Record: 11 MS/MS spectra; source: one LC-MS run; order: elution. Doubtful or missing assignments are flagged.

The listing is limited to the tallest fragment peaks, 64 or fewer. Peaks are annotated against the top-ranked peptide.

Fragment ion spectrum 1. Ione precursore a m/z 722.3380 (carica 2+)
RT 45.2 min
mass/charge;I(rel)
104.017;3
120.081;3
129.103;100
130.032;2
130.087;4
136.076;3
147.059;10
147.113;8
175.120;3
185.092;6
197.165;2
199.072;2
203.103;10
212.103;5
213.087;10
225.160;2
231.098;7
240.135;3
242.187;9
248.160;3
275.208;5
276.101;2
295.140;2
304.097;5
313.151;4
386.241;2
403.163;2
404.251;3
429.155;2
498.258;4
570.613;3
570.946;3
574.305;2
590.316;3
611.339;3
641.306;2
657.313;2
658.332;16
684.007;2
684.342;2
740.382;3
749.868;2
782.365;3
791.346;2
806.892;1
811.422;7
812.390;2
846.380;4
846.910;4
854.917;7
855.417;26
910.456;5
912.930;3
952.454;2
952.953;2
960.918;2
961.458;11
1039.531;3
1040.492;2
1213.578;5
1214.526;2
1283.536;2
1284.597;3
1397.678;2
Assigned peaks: {"147.113": "y1", "248.160": "y2", "498.258": "y4", "611.339": "y5", "740.382": "y6", "811.422": "y7", "1039.531": "y9", "1213.578": "y10", "231.098": "b2", "129.103": "y1-H2O", "130.087": "y1-NH3", "213.087": "b2-H2O", "203.103": "a2", "136.076": "Imm-Y"}
Suggested sequence: TEC(+71.04)EVAEISYTK
Posterior probability: 90%
Not ruled out: none
Theoretical neutral mass: 1442.6599 Da
Neutral mass: 1442.661 Da
Order not shown by the fragments: T1-E2, E4-V5, S9-Y10

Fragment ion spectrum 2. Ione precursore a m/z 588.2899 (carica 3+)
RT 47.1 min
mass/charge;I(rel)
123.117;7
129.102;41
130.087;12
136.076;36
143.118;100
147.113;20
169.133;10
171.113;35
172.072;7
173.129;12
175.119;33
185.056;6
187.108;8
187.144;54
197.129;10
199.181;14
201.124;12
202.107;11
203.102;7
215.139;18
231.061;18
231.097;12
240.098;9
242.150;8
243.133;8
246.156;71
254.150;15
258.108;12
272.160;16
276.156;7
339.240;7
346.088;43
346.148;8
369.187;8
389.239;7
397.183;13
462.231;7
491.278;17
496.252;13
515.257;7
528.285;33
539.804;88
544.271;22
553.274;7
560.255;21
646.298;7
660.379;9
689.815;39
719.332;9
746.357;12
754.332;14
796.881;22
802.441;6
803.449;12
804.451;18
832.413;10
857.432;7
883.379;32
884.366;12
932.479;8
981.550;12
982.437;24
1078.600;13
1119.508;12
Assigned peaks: {"175.119": "y1", "754.332": "y6", "883.379": "y7", "982.437": "y8", "1119.508": "y9", "560.255": "y9^2", "689.815": "y12^2", "746.357": "y13^2", "796.881": "y14^2", "171.113": "b2", "272.160": "b3", "254.150": "b3-H2O", "143.118": "a2", "397.183": "int ATSH", "136.076": "Imm-Y"}
Suggested sequence: GITIATSHVEYDSP(+15.99)TR
Posterior probability: 70%
Not ruled out: none
Neutral mass: 1761.848 Da

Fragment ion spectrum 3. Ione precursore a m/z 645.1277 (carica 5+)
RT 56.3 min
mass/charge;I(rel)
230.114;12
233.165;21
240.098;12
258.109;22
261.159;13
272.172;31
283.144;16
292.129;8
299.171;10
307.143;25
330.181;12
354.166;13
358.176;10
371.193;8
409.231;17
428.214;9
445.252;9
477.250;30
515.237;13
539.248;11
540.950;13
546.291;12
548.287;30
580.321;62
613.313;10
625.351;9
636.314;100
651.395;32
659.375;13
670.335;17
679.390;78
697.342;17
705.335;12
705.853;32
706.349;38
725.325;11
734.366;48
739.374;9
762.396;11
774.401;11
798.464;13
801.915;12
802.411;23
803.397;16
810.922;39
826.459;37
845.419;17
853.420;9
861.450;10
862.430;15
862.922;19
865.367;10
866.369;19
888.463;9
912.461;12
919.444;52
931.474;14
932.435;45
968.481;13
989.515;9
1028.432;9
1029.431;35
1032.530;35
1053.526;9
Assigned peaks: {"272.172": "y2", "409.231": "y3", "546.291": "y4", "659.375": "y5", "774.401": "y6", "968.481": "y8", "613.313": "y11^2", "670.335": "y12^2", "705.853": "y13^2", "762.396": "y14^2", "810.922": "y15^2", "540.950": "y15^3", "931.474": "y18^2", "580.321": "b6", "679.390": "b7", "826.459": "b8", "989.515": "b9", "697.342": "y13-NH3^2", "801.915": "y15-H2O^2", "802.411": "y15-NH3^2", "651.395": "a7", "798.464": "a8", "299.171": "int IAN", "706.349": "y13^2 M+1"}
Suggested sequence: RTPPAGVFYQGWSAT(-18.01)PIANGSLGHDIHHPR
Posterior probability: 60%
Not ruled out: RTPPAGVFYQGWS(-18.01)ATPIANGSLGHDIHHPR (prob. 25%)
Too few site-determining ions to place the modification firmly.
Neutral mass: 3220.602 Da

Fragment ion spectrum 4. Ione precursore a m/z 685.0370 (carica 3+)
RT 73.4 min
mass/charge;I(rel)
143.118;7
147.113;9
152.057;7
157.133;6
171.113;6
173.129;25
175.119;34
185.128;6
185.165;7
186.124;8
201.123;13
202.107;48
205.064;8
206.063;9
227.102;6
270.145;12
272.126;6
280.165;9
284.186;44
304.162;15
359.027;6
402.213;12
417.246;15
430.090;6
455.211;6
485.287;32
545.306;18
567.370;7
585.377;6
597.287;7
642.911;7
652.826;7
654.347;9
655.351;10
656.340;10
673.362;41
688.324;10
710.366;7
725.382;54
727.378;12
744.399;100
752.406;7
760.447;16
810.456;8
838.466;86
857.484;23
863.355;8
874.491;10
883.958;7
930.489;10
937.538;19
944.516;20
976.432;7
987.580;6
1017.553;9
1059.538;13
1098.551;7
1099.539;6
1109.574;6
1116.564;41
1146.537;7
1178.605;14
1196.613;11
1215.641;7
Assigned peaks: {"175.119": "y1", "304.162": "y2", "417.246": "y3", "545.306": "y4", "673.362": "y5", "744.399": "y6", "857.484": "y7", "944.516": "y8", "1059.538": "y9", "1116.564": "y10", "1215.641": "y11", "654.347": "b6", "725.382": "b7", "838.466": "b8", "937.538": "b9", "1109.574": "b11", "1196.613": "b12", "655.351": "b13^2", "656.340": "y5-NH3", "727.378": "y6-NH3", "1098.551": "y10-H2O", "1099.539": "y10-NH3", "1178.605": "b12-H2O", "157.133": "int AL-CO", "173.129": "int SI-CO", "185.128": "int AL", "201.123": "int SI", "227.102": "int PE", "272.126": "int VGD", "455.211": "int PELD", "597.287": "int PELDAA"}
Suggested sequence: KPELDAALVGDSIAQQLER
Posterior probability: 75%
Not ruled out: none
Neutral mass: 2052.089 Da

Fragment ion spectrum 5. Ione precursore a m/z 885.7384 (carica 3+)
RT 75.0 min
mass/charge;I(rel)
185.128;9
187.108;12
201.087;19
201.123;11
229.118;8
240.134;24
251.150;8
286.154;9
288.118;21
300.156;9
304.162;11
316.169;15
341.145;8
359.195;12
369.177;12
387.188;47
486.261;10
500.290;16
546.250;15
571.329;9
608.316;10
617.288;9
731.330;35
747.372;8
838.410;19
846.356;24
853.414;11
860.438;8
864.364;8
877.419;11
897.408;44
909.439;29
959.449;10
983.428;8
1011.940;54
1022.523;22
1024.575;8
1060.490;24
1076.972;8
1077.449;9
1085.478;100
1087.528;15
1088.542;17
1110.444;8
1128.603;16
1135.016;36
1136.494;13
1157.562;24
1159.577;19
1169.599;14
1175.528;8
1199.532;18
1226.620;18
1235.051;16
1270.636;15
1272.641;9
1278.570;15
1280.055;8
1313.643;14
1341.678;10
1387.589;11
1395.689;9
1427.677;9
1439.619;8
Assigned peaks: {"304.162": "y2", "546.250": "y4", "617.288": "y5", "731.330": "y6", "846.356": "y7", "959.449": "y8", "1060.490": "y9", "1175.528": "y10", "897.408": "y14^2", "983.428": "y16^2", "1011.940": "y17^2", "1085.478": "y18^2", "1135.016": "y19^2", "1199.532": "y20^2", "1235.051": "y21^2", "1278.570": "y22^2", "187.108": "b2", "387.188": "b4", "486.261": "b5", "747.372": "b8", "286.154": "y2-H2O", "1076.972": "y18-NH3^2", "240.134": "b3-H2O", "369.177": "b4-H2O", "359.195": "a4", "201.087": "int AE", "201.123": "int EV-CO", "229.118": "int EV", "288.118": "int SAE", "300.156": "int AEV"}
Suggested sequence: VSAEVFGGDWREFDTIDNAP(+15.99)EER
Posterior probability: 75%
Not ruled out: none
Neutral mass: 2654.193 Da

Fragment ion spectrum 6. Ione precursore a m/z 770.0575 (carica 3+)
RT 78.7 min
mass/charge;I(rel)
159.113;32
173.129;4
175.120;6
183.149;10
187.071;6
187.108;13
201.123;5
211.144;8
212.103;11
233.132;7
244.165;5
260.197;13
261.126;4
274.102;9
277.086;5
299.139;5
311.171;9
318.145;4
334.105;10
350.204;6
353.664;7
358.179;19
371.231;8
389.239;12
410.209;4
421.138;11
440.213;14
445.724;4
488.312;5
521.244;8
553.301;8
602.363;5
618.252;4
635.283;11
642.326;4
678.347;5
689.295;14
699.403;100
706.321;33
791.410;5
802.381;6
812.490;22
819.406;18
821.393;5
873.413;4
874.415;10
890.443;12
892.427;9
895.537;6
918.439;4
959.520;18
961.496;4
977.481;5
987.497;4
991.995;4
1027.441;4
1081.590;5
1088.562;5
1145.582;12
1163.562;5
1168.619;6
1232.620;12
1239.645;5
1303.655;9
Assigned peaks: {"260.197": "y2", "389.239": "y3", "488.312": "y4", "699.403": "y6", "350.204": "y6^2", "812.490": "y7", "959.520": "y8", "1088.562": "y9", "1145.582": "y10", "1232.620": "y11", "1303.655": "y12", "821.393": "b7", "892.427": "b8", "1163.562": "b11", "371.231": "y3-H2O", "1081.590": "y10-CH4SO", "1168.619": "y11-CH4SO", "874.415": "b8-H2O", "987.497": "b9-H2O", "274.102": "int SGE", "311.171": "int PNV", "334.105": "int GEM(+15.99)", "358.179": "int M(+15.99)LP", "421.138": "int SGEM(+15.99)", "440.213": "int PNVE", "553.301": "int PNVEL"}
Suggested sequence: AVPLM(+31.99)YNALASGEM(+15.99)LPNVELK
Posterior probability: 80%
Not ruled out: none
Neutral mass: 2307.151 Da

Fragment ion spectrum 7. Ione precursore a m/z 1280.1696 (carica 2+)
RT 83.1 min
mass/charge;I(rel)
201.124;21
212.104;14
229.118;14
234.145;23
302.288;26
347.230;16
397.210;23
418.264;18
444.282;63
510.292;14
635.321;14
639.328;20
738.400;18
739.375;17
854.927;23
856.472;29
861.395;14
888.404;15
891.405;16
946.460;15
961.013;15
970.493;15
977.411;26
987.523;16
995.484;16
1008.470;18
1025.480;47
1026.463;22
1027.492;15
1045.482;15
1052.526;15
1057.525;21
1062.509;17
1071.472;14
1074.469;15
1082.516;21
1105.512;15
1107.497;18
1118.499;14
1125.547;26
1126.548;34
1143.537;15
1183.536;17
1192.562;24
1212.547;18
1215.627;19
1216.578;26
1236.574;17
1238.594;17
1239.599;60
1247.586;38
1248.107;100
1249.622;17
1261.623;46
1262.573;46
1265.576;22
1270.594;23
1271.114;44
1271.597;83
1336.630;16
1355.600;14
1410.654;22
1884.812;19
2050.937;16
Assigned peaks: {"234.145": "y2", "510.292": "y4", "639.328": "y5", "738.400": "y6", "397.210": "b4", "739.375": "b7", "1125.547": "b11", "854.927": "b16^2", "961.013": "b18^2", "1126.548": "b11 M+1"}
Suggested sequence: AVPER(+14.02)GDLSADINENLIVELYSK
Posterior probability: 15%
Not ruled out: AVPERGD(+14.02)LSADINENLIVELYSK (prob. 15%); AVPE(+14.02)RGDLSADINENLIVELYSK (prob. 10%)
Too few site-determining ions to place the modification firmly.
Neutral mass: 2558.325 Da

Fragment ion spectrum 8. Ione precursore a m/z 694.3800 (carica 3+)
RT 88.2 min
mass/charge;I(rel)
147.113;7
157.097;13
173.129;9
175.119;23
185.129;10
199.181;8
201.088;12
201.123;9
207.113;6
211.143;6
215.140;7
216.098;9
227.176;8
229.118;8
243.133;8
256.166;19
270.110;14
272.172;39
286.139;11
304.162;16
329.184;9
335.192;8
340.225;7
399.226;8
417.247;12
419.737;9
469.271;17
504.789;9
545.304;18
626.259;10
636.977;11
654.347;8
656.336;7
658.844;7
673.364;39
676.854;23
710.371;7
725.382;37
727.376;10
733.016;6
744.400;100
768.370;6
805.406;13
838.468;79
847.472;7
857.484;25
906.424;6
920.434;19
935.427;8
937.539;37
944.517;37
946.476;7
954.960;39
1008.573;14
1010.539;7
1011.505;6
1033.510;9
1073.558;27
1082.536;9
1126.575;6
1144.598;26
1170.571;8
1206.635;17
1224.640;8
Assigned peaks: none
Suggested sequence: unassigned
Neutral mass: 2080.118 Da

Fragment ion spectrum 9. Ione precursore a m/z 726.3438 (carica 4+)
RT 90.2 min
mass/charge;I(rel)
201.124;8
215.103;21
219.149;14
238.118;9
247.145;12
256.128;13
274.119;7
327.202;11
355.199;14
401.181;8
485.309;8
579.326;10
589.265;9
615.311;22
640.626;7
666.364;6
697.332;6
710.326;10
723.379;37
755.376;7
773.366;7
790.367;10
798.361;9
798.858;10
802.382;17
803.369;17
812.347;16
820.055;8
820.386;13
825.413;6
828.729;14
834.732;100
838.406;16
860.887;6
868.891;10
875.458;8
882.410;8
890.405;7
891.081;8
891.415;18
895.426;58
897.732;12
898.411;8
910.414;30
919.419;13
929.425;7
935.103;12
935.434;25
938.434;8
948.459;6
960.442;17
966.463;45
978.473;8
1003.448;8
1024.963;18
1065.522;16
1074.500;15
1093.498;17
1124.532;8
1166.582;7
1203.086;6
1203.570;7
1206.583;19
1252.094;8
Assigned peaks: {"579.326": "y4", "666.364": "y5", "723.379": "y6", "838.406": "y7", "895.426": "y8", "966.463": "y9", "1065.522": "y10", "1166.582": "y11", "1024.963": "y21^2", "1074.500": "y22^2", "215.103": "b2", "401.181": "b3", "755.376": "b7", "820.386": "y7-H2O", "948.459": "y9-H2O", "238.118": "int PSA-H2O", "256.128": "int PSA", "355.199": "int PSAV"}
Suggested sequence: VDWPSAVVEGGSSGSGLLTVAGDGSYQLR, carrying a calcium ion in place of two protons (+37.947 Da) at an undetermined site
Posterior probability: 40%
Not ruled out: none
Neutral mass: 2901.346 Da

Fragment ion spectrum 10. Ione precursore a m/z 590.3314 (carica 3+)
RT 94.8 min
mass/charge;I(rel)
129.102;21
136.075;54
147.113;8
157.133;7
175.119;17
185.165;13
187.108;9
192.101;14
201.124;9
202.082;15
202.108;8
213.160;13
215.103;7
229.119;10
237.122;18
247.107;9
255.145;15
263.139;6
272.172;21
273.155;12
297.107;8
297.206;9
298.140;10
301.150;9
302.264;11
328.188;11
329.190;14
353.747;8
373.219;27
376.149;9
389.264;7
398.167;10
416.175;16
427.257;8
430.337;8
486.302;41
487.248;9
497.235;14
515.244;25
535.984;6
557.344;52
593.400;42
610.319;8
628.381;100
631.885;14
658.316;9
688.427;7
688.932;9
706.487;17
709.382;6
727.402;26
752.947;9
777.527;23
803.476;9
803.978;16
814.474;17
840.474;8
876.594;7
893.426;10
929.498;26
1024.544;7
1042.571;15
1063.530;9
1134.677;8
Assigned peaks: none
Suggested sequence: no peptide assigned
Neutral mass: 1767.972 Da

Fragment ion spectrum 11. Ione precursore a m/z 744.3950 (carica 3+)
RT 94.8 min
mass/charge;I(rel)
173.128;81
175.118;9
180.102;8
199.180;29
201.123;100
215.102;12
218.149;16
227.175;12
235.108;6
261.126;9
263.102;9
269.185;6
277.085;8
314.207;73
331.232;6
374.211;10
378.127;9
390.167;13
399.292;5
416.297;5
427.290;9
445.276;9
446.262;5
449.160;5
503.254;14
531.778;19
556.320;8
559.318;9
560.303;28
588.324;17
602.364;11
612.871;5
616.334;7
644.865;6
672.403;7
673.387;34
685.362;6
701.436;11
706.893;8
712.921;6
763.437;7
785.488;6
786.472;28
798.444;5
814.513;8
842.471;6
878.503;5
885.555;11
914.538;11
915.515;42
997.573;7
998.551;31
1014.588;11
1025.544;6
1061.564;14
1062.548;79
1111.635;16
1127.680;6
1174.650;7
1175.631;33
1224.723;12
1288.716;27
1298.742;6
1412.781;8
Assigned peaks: {"175.118": "y1", "416.297": "y3", "602.364": "y5", "701.436": "y6", "814.513": "y7", "885.555": "y8", "1014.588": "y9", "1127.680": "y10", "1298.742": "y12", "215.102": "b2", "997.573": "y9-NH3"}
Suggested sequence: VDFDAAAIQ(+0.98)GNLEALVADLKR selected as M+1
Posterior probability: 75%
Not ruled out: VDFDAAAIQGN(+0.98)LEALVADLKR selected as M+1 (prob. 10%)
Neutral mass: 2230.163 Da (M+1 peak)

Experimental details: Peptides were produced with trypsin as the protease. Instrument and fragmentation method: Q Exactive HF-X, HCD.